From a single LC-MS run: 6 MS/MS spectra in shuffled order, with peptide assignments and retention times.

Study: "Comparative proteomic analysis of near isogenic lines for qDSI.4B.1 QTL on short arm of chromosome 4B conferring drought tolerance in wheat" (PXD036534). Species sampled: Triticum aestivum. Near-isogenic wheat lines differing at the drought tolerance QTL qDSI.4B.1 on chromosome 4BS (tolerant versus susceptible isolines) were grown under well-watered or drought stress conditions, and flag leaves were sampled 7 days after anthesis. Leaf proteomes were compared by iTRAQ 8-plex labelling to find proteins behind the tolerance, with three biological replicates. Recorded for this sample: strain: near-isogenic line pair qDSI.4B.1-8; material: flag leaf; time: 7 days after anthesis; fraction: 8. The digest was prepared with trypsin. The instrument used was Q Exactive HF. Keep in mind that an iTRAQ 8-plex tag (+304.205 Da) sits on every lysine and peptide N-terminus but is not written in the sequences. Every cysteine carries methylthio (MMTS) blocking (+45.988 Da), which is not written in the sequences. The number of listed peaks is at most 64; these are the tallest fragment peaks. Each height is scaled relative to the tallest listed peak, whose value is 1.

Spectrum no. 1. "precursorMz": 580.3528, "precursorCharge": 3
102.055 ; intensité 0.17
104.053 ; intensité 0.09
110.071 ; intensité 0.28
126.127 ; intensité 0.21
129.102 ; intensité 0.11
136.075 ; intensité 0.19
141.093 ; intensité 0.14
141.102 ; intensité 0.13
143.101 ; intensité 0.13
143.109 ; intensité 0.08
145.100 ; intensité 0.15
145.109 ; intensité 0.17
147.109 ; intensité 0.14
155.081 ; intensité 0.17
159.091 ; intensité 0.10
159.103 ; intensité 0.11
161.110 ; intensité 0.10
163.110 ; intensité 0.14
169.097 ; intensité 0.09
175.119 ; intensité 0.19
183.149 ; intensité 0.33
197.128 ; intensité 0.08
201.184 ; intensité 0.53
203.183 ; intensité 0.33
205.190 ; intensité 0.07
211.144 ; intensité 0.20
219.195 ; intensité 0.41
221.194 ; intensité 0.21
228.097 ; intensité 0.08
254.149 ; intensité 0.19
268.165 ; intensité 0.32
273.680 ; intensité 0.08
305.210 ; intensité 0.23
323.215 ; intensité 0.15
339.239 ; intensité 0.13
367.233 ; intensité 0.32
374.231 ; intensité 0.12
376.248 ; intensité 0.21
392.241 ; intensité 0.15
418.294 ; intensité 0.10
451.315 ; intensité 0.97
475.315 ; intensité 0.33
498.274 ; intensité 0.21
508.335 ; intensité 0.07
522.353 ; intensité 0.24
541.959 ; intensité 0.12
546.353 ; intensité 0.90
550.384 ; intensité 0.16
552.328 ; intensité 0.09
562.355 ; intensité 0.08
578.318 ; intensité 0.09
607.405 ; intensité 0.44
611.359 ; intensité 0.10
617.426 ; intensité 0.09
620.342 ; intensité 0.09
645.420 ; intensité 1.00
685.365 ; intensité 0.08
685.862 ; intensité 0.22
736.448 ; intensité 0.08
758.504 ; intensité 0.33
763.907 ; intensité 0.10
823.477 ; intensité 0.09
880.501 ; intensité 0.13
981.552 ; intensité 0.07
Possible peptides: {"AVAVLTGSEGVK": 0.99}
Peak annotations: 102.055 is E immonium | 305.210 is intact tag | 376.248 is b1 | 451.315 is y1 | 475.315 is b2 | 546.353 is b3 | 550.384 is y2 | 607.405 is y3 | 617.426 is a4 | 645.420 is b4 | 736.448 is y4 | 758.504 is b5 | 823.477 is y5 | 880.501 is y6 | 981.552 is y7
Eluted at 46.9 min

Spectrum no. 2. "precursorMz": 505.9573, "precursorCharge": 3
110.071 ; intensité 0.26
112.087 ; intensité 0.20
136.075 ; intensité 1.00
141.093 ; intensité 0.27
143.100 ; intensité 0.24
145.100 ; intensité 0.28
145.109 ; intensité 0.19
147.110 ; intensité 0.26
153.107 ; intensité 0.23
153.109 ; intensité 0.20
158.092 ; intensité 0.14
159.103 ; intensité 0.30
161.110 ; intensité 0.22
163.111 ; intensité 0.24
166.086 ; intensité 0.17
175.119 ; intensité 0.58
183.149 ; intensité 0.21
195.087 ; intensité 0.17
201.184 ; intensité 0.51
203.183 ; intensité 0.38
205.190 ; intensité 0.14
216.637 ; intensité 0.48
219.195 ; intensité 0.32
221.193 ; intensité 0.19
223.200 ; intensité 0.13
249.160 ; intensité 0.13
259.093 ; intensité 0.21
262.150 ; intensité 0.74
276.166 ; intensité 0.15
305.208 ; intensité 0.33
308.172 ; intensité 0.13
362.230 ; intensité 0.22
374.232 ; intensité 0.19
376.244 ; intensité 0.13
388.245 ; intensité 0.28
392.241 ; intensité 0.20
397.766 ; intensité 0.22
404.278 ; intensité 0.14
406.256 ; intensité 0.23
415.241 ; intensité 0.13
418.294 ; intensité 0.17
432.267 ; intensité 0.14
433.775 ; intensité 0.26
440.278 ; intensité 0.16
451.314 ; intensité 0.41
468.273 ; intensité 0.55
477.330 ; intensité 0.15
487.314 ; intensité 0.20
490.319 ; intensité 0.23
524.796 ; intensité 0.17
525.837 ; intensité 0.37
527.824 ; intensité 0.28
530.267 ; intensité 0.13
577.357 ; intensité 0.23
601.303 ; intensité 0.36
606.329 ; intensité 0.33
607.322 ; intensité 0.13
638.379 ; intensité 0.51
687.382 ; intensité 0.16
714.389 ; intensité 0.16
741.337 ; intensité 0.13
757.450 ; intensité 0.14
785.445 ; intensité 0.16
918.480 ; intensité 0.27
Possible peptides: {"YLGFLADRTR": 0.99}
Peak annotations: 112.087 is R-17 immonium | 136.075 is Y immonium | 158.092 is y1-17 | 175.119 is y1 | 216.637 is y3^2+ | 276.166 is y2 | 415.241 is y3-17 | 432.267 is y3 | 440.278 is a1 | 468.273 is b1 | 524.796 is y9^2+ | 530.267 is y4-17 | 601.303 is y5-17 | 638.379 is b3 | 714.389 is y6-17 | 757.450 is a4 | 785.445 is b4 | 918.480 is y8-17
Eluted at 53.8 min

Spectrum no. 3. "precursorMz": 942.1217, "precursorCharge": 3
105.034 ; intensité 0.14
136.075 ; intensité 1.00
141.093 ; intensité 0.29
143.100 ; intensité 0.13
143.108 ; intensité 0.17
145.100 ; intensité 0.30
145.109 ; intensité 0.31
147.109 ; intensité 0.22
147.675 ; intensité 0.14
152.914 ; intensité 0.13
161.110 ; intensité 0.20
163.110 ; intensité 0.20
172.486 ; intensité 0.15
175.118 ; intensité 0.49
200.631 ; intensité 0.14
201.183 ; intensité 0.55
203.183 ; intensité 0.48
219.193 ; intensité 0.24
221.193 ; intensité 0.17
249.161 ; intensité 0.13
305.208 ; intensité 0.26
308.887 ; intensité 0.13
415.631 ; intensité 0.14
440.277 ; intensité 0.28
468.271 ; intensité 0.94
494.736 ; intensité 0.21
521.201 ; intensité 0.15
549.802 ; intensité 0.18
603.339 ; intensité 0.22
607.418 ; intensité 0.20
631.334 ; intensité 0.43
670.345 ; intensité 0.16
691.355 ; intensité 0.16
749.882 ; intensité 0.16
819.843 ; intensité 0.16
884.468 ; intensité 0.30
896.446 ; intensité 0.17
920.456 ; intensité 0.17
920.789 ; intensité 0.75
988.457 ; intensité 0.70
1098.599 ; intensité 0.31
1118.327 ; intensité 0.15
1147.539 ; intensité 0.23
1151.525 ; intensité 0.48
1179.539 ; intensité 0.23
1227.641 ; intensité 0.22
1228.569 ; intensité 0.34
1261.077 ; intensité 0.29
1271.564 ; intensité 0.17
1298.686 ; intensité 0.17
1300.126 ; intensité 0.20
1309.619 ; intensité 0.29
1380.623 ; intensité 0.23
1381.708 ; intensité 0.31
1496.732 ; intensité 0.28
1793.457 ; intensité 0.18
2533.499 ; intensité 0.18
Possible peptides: {"YYGGNEYIDM[Oxidation]AETLCQKR": 0.99}
Peak annotations: 136.075 is Y immonium | 175.118 is y1 | 305.208 is intact tag | 440.277 is a1 | 468.271 is b1 | 549.802 is y6^2+ | 603.339 is a2 | 607.418 is y2 | 631.334 is b2 | 670.345 is b3-18 | 884.468 is y4 | 920.789 is precursor-64^3+ | 988.457 is b6 | 1098.599 is y6 | 1151.525 is b7 | 1227.641 is y7 | 1298.686 is y8 | 1381.708 is y9-64 | 1496.732 is y10-64
Eluted at 67.2 min

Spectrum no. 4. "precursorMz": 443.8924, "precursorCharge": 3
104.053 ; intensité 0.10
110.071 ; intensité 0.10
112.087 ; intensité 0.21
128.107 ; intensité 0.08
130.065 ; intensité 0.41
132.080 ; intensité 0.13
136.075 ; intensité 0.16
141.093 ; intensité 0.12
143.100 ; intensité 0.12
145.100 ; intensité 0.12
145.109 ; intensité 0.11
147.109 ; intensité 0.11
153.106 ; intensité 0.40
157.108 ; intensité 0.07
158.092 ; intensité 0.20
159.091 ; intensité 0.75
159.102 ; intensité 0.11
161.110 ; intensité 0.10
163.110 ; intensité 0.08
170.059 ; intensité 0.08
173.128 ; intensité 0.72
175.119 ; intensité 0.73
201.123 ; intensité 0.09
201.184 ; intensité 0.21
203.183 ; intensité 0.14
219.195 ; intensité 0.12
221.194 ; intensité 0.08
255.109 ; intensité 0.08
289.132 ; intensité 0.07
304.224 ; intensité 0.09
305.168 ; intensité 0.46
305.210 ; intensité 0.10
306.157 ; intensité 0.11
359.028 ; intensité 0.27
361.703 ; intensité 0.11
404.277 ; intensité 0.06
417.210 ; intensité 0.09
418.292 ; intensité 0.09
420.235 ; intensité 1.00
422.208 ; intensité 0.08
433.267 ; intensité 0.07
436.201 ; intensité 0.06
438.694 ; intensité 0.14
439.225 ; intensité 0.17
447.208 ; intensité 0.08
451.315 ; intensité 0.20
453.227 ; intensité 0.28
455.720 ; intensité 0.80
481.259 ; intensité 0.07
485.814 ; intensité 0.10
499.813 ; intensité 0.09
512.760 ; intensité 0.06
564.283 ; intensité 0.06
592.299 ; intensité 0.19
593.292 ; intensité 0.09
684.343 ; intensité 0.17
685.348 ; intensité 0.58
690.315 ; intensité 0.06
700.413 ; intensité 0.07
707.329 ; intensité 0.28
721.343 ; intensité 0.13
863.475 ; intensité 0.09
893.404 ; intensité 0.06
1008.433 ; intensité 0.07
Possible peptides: {"DWDRFMR": 0.99}
Peak annotations: 104.053 is M immonium | 112.087 is R-17 immonium | 157.108 is y1-18 | 158.092 is y1-17 | 159.091 is W immonium | 175.119 is y1 | 289.132 is y2-17 | 305.168 is y4^2+ | 305.210 is intact tag | 306.157 is y2 | 420.235 is b1 | 436.201 is y3-17 | 439.225 is b4^2+ | 447.208 is y6-17^2+ | 453.227 is y3 | 455.720 is y6^2+ | 512.760 is b5^2+ | 592.299 is y4-17 | 707.329 is y5-17 | 721.343 is b3 | 893.404 is y6-17
Eluted at 42.0 min

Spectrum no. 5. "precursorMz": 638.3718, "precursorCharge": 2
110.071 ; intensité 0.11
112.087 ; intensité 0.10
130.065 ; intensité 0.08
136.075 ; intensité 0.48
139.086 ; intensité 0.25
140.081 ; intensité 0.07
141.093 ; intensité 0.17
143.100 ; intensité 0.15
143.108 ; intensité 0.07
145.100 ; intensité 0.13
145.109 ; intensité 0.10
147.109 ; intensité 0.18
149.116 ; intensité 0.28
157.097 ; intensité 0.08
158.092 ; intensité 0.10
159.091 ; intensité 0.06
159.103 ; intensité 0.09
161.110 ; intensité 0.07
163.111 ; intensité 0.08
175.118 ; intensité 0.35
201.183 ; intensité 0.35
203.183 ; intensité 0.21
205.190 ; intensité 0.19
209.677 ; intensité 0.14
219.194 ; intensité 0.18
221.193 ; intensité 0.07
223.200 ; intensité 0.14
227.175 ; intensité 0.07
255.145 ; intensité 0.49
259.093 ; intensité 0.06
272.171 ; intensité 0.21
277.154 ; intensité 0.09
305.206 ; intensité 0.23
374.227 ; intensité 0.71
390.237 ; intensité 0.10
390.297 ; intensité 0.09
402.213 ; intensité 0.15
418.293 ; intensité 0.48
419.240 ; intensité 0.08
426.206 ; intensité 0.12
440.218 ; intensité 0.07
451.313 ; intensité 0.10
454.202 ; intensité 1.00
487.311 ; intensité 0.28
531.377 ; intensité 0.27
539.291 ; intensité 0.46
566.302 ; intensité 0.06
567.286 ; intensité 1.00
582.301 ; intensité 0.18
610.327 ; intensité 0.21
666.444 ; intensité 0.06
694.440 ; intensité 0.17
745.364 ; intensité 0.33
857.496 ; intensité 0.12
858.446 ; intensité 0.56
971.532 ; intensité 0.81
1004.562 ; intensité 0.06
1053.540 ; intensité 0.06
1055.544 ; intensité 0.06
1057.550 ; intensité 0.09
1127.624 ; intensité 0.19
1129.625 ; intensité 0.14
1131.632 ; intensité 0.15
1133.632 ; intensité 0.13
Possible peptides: {"LLYYFPR": 0.99}
Peak annotations: 112.087 is R-17 immonium | 136.075 is Y immonium | 158.092 is y1-17 | 175.118 is y1 | 255.145 is y2-17 | 272.171 is y2 | 390.297 is a1 | 402.213 is y3-17 | 418.293 is b1 | 419.240 is y3 | 440.218 is LYY internal | 531.377 is b2 | 582.301 is y4 | 666.444 is a3 | 694.440 is b3 | 745.364 is y5 | 857.496 is b4 | 858.446 is y6 | 1004.562 is b5
Eluted at 71.8 min

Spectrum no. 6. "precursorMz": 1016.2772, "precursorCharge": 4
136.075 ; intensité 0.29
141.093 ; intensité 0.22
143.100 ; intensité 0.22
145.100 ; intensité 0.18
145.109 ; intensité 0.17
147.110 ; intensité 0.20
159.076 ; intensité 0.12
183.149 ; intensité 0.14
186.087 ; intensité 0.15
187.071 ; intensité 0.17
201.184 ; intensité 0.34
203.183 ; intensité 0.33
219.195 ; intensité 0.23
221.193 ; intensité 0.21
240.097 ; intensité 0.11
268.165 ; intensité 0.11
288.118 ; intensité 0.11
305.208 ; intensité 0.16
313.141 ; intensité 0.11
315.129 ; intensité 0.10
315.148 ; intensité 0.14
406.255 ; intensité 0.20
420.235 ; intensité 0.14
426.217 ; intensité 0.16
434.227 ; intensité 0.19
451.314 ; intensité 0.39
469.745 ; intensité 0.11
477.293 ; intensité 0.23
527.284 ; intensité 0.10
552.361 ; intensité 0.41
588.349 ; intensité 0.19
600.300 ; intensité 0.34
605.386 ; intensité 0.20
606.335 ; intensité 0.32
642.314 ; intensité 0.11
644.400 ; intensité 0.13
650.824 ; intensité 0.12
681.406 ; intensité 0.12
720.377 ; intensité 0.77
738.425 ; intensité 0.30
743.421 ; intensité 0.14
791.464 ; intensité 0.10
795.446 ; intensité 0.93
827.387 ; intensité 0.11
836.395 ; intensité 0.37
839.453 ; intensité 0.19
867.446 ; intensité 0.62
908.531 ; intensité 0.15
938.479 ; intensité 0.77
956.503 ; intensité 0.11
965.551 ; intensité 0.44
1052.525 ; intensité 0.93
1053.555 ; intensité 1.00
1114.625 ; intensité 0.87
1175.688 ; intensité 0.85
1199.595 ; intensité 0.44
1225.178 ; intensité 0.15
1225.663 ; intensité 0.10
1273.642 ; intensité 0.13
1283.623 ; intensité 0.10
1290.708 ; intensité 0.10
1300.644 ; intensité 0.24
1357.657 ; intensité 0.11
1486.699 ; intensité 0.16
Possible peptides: {"TAENFANFTGEQGYPGGKFFDPLGLGGETK": 0.99}
Peak annotations: 136.075 is Y immonium | 159.076 is TG internal | 186.087 is AN internal | 187.071 is GE internal | 268.165 is PLG internal | 288.118 is TGE internal | 305.208 is intact tag | 315.129 is AEN internal | 406.255 is b1 | 451.314 is y1 | 477.293 is b2 | 552.361 is y2 | 588.349 is y9^2+ | 606.335 is b3 | 644.400 is PGGK internal | 681.406 is y3 | 720.377 is b4 | 738.425 is y4 | 743.421 is y16^3+ | 791.464 is PGGKF internal | 795.446 is y5 | 839.453 is a5 | 867.446 is b5 | 908.531 is y6 | 938.479 is b6 | 965.551 is y7 | 1052.525 is b7 | 1114.625 is y16^2+ | 1175.688 is y9 | 1199.595 is b8 | 1283.623 is b9-17 | 1290.708 is y10 | 1300.644 is b9 | 1357.657 is b10 | 1486.699 is b11
Eluted at 73.4 min